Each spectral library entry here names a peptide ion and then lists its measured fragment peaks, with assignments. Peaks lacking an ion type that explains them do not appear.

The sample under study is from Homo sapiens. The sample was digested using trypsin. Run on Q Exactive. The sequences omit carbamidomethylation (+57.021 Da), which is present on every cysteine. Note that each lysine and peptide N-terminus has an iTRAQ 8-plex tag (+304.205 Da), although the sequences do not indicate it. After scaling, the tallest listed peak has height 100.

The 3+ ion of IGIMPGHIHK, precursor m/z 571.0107
110.072	100	imm. H
292.140	6	internal-PGH
294.691	13	y2^2
305.209	22	cleaved tag
418.293	19	b1
451.315	43	y1
475.316	16	b2
719.442	15	b4
873.515	9	b6
Match probability: 0.99